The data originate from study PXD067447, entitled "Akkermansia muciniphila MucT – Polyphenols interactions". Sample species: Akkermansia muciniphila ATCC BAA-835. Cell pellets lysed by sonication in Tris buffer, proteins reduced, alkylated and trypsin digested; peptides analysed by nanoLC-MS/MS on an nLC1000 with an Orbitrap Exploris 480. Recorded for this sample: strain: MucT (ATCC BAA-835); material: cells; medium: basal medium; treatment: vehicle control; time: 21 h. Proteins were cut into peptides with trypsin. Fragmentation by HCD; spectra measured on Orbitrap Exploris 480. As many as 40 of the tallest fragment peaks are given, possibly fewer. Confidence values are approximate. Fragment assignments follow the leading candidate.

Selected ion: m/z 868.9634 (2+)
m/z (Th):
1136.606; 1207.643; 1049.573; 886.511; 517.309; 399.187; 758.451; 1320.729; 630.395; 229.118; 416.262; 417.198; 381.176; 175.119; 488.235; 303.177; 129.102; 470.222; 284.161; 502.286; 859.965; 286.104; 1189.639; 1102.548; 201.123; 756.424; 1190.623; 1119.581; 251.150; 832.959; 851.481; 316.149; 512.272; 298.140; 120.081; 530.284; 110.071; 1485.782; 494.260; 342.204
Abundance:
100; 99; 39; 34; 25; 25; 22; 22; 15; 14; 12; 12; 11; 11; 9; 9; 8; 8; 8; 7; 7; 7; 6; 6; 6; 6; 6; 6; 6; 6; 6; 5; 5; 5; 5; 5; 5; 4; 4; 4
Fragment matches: y1+ = 175.119 | a2+ = 201.123 | b2+ = 229.118 | b3-H2O+ = 298.140 | y2+ = 303.177 | b3+ = 316.149 | b4-H2O+ = 399.187 | y3+ = 416.262 | b4+ = 417.198 | a5+ = 502.286 | b5-H2O+ = 512.272 | y4+ = 517.309 | b5+ = 530.284 | y5+ = 630.395 | y6+ = 758.451 | parent-H2O++ = 859.965 | y7+ = 886.511 | y8+ = 1049.573 | y9-NH3+ = 1119.581 | y9+ = 1136.606 | y10-H2O+ = 1189.639 | y10-NH3+ = 1190.623 | y10+ = 1207.643 | y11+ = 1320.729
Potential peptides: {"LDSTLASYQQLTLQR": "99%"}
Molecular formula: C75H125N21O26
Calculated mass: 1735.9105 Da
Backbone bonds with an ion: 13 of 14
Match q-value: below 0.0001
From protein: Cell division protein FtsA (Amuc_1101, B2UR42)
Protein positions: 415-429
Protein's organism: Akkermansia muciniphila
Order taken from the database: L1-D2